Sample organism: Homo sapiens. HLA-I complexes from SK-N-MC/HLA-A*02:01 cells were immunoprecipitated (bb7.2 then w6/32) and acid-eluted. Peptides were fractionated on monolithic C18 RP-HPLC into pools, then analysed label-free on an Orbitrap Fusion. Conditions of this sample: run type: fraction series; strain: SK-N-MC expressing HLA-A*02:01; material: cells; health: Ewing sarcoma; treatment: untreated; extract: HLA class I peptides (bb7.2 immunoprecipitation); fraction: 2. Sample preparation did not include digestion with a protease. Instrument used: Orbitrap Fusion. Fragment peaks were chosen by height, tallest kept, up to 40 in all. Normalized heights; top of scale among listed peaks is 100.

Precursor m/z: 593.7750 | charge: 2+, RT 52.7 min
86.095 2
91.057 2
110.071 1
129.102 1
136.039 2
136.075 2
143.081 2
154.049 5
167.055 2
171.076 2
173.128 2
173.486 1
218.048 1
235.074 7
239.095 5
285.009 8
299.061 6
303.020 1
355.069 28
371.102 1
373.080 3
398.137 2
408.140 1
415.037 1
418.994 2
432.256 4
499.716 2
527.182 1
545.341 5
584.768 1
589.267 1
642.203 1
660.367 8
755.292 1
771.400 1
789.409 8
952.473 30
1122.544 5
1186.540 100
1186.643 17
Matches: {"SM[Oxidation]YEDISRGL": "99%"}
Mods: oxidation on M2; Theoretical neutral mass: 1185.5336 Da; Cleavages seen: 6 of 9; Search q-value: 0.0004; Source protein: B-cell antigen receptor complex-associated protein alpha chain (CD79A, P11912); Species: Homo sapiens; Precursor neutral mass: 1185.535 Da
Assignments: [(86.095, "immonium L/I"), (136.075, "immonium Y"), (171.076, "b2-CH4SO"), (235.074, "b2"), (398.137, "b3"), (408.140, "int. YED"), (432.256, "y4"), (499.716, "b8++"), (527.182, "b4"), (545.341, "y5"), (584.768, "precursor-H2O++"), (642.203, "b5"), (660.367, "y6"), (755.292, "b6"), (771.400, "y7-H2O"), (789.409, "y7"), (952.473, "y8"), (1186.540, "precursor")]